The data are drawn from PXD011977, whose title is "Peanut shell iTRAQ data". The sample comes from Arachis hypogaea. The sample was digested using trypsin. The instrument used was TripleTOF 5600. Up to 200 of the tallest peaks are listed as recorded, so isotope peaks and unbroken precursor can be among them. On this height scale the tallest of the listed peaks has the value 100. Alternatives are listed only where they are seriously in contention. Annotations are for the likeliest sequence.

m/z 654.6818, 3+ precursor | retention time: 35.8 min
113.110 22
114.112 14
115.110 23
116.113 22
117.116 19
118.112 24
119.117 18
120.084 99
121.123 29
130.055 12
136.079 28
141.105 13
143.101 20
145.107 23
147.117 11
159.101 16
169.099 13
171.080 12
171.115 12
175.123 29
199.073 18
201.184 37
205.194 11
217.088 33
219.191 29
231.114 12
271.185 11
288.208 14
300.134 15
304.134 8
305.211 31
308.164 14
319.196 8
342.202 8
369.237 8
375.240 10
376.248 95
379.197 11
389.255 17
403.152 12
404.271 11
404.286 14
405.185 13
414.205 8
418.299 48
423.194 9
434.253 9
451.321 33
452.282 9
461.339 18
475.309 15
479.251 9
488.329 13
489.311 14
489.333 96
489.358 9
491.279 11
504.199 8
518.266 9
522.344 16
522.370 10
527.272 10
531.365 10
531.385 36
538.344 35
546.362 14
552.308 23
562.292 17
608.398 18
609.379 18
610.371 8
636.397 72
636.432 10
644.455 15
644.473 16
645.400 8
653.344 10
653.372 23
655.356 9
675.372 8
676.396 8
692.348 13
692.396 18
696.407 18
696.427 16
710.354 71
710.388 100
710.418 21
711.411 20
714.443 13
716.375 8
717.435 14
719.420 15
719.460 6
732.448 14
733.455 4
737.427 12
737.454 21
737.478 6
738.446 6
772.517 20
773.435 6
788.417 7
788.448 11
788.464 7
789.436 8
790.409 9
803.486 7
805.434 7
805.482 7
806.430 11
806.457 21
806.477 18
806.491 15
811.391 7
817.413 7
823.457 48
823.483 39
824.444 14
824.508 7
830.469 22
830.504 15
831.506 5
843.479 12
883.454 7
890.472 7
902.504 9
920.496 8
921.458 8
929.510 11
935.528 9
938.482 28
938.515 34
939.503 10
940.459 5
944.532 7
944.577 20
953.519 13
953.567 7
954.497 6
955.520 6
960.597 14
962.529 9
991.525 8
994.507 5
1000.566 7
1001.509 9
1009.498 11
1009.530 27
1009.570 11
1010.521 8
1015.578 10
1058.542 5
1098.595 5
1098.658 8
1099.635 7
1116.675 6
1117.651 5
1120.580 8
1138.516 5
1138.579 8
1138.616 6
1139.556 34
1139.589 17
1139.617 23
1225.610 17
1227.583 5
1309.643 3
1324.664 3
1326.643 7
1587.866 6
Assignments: 113.110 [reporter] | 114.112 [reporter] | 115.110 [reporter] | 116.113 [reporter] | 117.116 [reporter] | 118.112 [reporter] | 119.117 [reporter] | 288.208 [y2] | 305.211 [intact tag] | 376.248 [b1] | 389.255 [y3] | 461.339 [a2] | 479.251 [internal-TYTI] | 489.333 [b2] | 552.308 [y4] | 608.398 [a3] | 636.397 [b3] | 710.388 [y6] | 737.454 [b4] | 806.430 [y7-NH3] | 806.477 [b5-H2O] | 823.457 [y7] | 920.496 [y8-H2O] | 921.458 [y8-NH3] | 935.528 [b6-H2O] | 938.482 [y8] | 953.519 [b6] | 991.525 [y9-H2O] | 1009.530 [y9] | 1120.580 [y10-H2O] | 1138.579 [y10] | 1139.589 [b8] | 1225.610 [y11] | 1309.643 [y12-NH3] | 1326.643 [y12]
Shortlist:
#1 (itraq8)-AIFTSEADIGTYTIR: 99%
Precursor error: -9.0 ppm | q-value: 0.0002 | Precursor neutral mass: 1961.024 Da | Order not fixed by the main ion series: G10-T11, I14-R15